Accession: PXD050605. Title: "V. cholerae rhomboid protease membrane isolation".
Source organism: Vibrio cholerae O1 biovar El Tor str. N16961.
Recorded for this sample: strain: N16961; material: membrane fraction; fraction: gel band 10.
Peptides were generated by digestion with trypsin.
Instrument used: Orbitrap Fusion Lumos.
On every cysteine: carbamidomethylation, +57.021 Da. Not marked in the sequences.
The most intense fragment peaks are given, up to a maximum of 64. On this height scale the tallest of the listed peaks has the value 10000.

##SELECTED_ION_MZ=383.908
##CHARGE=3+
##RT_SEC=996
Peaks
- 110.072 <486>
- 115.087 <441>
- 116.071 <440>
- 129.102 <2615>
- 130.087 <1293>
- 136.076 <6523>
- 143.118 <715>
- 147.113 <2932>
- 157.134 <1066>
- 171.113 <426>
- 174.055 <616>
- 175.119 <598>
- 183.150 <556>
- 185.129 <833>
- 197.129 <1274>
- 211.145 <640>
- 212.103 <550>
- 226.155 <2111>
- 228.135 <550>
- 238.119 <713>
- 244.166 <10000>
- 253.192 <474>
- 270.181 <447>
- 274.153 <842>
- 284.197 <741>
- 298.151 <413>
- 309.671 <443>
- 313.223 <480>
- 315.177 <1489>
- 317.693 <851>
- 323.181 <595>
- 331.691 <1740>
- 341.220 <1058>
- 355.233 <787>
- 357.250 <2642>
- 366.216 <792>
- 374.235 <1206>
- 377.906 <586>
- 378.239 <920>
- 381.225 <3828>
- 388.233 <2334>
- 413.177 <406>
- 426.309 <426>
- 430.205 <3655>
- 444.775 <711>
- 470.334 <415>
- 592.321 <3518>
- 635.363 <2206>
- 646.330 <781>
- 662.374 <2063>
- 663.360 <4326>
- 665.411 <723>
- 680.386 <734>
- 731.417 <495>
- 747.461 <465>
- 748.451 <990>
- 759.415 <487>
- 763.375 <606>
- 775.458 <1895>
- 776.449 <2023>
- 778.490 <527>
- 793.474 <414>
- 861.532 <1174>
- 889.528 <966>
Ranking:
  QLRPNAILPK - strong
Mods: none
Elemental formula: C52H92N16O13
Monoisotopic mass: 1148.7030 Da
Cleavages seen: 5 of 9
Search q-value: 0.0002
Measured neutral mass: 1148.702 Da
Order not shown by the fragments: L2-A6
Peak assignments:
* 147.113 = y1 +K
* 244.166 = y2 +P
* 357.250 = y3 +L
* 470.334 = y4 +I
* 341.220 = y9^3+
* 680.386 = b6
* 793.474 = b7 +I
* 129.102 = y1-H2O
* 130.087 = y1-NH3
* 226.155 = y2-H2O
* 381.225 = b3-NH3
* 592.321 = b5-NH3
* 662.374 = b6-H2O
* 663.360 = b6-NH3
* 331.691 = b6-H2O^2+
* 775.458 = b7-H2O
* 776.449 = b7-NH3
* 388.233 = b7-H2O^2+
* 889.528 = b8-NH3
* 444.775 = b8-H2O^2+
* 377.906 = prec-H2O^3+
* 157.134 = internal AI-CO
* 183.150 = internal LP-CO
* 185.129 = internal AI
* 211.145 = internal LP
* 212.103 = internal PN